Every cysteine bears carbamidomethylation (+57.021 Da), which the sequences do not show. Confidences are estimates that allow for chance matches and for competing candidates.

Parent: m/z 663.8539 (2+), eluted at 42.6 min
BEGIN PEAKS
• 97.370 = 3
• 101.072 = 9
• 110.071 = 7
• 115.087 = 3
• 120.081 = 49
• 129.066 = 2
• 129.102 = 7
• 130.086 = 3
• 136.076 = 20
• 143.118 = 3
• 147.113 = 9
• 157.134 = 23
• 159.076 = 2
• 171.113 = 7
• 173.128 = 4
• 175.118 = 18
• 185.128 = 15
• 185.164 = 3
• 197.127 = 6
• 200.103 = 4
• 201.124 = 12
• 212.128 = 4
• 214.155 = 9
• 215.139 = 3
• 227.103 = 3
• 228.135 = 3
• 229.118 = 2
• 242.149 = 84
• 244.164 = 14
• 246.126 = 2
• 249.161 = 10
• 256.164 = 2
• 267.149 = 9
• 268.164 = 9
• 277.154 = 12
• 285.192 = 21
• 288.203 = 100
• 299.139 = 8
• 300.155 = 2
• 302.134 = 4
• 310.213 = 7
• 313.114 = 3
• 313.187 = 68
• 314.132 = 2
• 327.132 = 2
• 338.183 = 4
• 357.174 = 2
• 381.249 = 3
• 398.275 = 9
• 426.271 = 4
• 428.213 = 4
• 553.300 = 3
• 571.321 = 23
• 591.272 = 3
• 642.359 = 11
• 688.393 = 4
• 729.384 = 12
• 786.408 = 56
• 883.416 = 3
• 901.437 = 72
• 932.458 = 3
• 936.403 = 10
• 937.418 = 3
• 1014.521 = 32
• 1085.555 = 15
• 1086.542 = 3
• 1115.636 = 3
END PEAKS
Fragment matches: y(1) 175.118, y(2) 288.203, y(5) 571.321, y(6) 642.359, y(7) 729.384, y(8) 786.408, y(9) 901.437, y(10) 1014.521, y(11) 1085.555, b(2) 129.066, b(3) 242.149, b(4) 313.187, b(5) 426.271, a(2) 101.072, a(3) 214.155, a(4) 285.192, a(5) 398.275, GI-CO internal 143.118, IA-CO internal 157.134, SA internal 159.076, GI internal 171.113, IA internal 185.128, IN[Deamidated]-CO internal 201.124, IN[Deamidated] internal 229.118, AIN[Deamidated] internal 300.155, AIN[Deamidated]G internal 357.174
ID: AGIAIN[Deamidated]GSAPADIR
Certainty: 99%
Mods: deamidation on N6; Elemental formula: C56H95N17O20; Error: -0.5 ppm; Bonds covered: 10 of 13; Protein's organism: Escherichia coli

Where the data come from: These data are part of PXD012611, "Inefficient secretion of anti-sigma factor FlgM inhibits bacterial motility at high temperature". Species of origin: Escherichia coli. Sample details: run type: fraction series; material: cells; pool: peptides of all growth temperatures (37°C and 42°C); extract: high pH reversed-phase peptide fraction. Proteins were proteolysed with trypsin. Spectrometer: Q Exactive.